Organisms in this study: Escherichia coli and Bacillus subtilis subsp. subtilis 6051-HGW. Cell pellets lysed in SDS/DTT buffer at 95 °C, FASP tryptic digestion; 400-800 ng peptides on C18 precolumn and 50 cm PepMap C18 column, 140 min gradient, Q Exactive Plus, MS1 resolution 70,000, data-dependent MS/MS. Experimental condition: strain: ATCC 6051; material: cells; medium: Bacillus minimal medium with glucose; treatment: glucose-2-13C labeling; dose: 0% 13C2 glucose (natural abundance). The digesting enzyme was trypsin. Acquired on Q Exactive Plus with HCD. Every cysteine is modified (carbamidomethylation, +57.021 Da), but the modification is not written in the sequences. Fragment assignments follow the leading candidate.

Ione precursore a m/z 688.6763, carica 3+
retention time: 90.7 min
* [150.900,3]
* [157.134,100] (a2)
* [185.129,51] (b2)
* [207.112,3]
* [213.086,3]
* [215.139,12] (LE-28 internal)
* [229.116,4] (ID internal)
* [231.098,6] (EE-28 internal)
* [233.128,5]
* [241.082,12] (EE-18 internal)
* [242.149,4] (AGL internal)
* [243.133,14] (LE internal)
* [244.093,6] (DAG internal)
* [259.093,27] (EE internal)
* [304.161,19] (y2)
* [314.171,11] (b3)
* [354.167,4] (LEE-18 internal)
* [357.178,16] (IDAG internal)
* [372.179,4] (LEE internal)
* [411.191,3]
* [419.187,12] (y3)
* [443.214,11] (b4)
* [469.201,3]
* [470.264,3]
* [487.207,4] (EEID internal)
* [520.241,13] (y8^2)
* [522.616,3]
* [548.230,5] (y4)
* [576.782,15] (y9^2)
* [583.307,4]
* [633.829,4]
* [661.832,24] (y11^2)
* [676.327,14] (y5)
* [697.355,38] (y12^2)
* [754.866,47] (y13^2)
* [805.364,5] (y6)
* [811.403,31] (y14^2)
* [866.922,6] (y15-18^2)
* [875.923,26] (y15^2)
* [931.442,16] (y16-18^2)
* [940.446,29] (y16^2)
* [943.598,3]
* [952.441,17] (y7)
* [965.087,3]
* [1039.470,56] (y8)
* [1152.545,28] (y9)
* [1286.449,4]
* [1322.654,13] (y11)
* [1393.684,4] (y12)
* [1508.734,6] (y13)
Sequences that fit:
- ALEEIDAGLLSFEKEDRE: almost certain, 99%
Modifications: none
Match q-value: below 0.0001
Protein: DNA-directed RNA polymerase subunit omega (rpoZ, O35011)
Taxon: Bacillus subtilis